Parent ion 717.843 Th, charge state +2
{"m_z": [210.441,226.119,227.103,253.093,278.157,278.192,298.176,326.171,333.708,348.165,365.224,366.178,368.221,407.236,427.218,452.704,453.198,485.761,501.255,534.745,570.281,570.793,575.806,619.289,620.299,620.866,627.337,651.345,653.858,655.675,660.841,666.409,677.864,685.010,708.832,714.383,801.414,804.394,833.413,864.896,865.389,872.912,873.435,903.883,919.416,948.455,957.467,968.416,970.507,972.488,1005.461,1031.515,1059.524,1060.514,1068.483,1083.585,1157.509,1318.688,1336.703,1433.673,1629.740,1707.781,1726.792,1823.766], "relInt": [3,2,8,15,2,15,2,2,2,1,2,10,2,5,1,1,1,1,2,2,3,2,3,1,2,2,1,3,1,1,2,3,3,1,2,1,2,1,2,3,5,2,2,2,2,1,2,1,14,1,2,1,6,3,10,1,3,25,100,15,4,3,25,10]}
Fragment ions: y2 278.192 | y3 407.236 | y5 666.409 | y6 833.413 | y7 948.455 | y8 1005.461 | b11 1157.509 | y6-H3PO4(2+) 368.221 | y11-H3PO4(2+) 575.806 | b3-H2O 226.119 | b11-H3PO4 1059.524 | p-H2O(2+) 708.832
Plausible peptides:
* SVGSVGDS[Phospho]PR[Label:13C(6)]EPR[Label:13C(6)]	0.85
* none of these	0.15
Elemental formula: C42[13C]12H92N19O24P
Cleavages seen: 6 of 12
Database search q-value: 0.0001
Protein match: Zinc finger CCCH domain-containing protein 3 (ZC3H3, Q8IXZ2)
Residues: 204-216
Precursor neutral mass: 1433.671 Da

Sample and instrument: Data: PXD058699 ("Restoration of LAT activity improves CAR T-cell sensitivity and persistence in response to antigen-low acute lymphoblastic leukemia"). The sample was obtained from Homo sapiens. For digestion, trypsin was used. Run on Q Exactive HF-X. Fragments with a clear isotope pattern were recalculated as singly charged ions.